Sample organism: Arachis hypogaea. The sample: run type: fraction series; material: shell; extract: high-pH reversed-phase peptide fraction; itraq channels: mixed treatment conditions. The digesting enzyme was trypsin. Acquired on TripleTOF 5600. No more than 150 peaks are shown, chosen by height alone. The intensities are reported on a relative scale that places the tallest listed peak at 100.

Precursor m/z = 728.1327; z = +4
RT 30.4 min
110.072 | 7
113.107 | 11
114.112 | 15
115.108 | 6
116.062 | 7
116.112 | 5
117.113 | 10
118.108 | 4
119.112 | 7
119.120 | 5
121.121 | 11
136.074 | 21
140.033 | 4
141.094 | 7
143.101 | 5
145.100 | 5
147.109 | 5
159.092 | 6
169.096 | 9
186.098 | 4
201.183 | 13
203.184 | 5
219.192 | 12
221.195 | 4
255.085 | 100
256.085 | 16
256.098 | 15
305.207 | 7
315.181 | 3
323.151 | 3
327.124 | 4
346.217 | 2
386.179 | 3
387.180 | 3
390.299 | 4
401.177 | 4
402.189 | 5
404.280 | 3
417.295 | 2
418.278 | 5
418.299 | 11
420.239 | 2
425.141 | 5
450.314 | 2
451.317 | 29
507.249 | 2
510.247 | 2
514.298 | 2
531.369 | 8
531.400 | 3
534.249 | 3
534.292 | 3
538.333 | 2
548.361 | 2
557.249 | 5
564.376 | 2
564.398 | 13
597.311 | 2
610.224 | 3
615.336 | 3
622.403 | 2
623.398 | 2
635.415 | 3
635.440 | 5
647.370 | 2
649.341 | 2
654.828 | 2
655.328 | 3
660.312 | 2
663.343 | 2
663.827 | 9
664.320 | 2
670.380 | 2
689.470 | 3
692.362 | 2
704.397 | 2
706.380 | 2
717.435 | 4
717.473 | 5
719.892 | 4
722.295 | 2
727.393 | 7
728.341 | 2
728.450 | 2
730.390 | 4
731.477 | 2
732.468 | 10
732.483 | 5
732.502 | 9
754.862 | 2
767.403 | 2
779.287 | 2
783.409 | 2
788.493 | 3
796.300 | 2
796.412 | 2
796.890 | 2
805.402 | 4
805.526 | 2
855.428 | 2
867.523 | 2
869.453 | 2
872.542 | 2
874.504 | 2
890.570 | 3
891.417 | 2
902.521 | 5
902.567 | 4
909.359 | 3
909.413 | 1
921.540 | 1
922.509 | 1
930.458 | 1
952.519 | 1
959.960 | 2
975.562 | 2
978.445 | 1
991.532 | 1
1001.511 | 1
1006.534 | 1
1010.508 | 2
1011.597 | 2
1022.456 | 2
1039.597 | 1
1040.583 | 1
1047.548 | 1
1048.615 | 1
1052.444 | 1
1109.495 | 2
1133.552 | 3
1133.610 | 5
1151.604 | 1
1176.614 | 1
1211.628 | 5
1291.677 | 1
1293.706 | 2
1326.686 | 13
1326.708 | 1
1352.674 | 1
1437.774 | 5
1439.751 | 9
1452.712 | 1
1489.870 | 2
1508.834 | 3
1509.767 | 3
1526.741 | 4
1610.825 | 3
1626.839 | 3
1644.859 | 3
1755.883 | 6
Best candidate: [iTRAQ8plex]-ILWANHGDDISTQYTGTPALK[iTRAQ8plex]
Confidence: 0.99
Competing matches: none
Modified residues: an iTRAQ 8-plex tag on the N-terminus and an iTRAQ 8-plex tag on K21
Chemical formula: C117[13C]14H205N33[15N]2O39
Mass error: -18.1 ppm
Share of listed intensity explained: 38%
Bonds covered: 15 of 20
Taxon: Arachis hypogaea
Observed mass: 2908.502 Da
Peaks accounted for:
  451.32 y1
  564.40 y2
  635.44 y3
  732.48 y4
  890.57 y6
  418.30 b1
  531.37 b2
  717.47 b3
  788.49 b4
  902.52 b5
  1039.60 b6
  1211.63 b8
  1326.69 b9
  663.83 b9++
  1439.75 b10
  1755.88 b13
  1010.51 b15++
  872.54 y6-H2O
  597.31 b8-H2O++
  654.83 b9-H2O++
  655.33 b9-NH3++
  1509.77 b11-NH3
  1610.83 b12-NH3
  805.40 b12-H2O++
  869.45 b13-H2O++
  1001.51 b15-H2O++
  390.30 a1
  689.47 a3
  1011.60 a6
  425.14 int HGDD
  110.07 immonium H
  136.07 immonium Y
  159.09 immonium W
  113.11 reporter
  114.11 reporter
  115.11 reporter
  116.11 reporter
  117.11 reporter
  118.11 reporter
  119.11 reporter
  119.12 reporter
  121.12 reporter